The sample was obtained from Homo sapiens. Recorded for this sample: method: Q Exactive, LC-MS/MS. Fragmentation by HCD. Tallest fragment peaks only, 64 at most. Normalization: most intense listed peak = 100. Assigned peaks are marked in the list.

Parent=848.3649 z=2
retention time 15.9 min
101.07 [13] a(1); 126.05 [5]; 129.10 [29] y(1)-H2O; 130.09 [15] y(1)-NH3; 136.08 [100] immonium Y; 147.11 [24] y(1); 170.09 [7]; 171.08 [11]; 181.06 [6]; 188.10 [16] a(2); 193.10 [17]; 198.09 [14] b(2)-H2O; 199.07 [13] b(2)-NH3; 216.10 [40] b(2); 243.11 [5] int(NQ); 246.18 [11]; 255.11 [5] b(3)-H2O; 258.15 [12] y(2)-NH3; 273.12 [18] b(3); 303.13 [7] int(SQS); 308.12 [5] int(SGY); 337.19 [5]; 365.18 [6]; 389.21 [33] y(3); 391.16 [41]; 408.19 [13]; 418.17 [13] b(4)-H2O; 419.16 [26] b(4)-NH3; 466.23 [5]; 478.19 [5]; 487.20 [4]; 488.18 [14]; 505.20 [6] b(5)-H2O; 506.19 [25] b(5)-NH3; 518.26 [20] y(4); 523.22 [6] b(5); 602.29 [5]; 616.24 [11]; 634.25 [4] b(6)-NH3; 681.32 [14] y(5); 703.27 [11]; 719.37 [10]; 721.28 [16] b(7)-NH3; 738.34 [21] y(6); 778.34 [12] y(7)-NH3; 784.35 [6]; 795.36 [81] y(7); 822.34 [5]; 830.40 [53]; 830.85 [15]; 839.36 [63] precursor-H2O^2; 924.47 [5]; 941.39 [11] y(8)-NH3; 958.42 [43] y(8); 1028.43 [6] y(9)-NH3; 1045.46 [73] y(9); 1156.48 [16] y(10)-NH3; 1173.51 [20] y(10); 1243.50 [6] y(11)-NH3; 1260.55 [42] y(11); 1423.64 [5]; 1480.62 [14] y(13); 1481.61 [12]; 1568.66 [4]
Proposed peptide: QSGYSQSYGGYENQK
Confidence: 99%
Chemical formula: C72H102N20O28
Error: -1.2 ppm
Observed mass: 1694.715 Da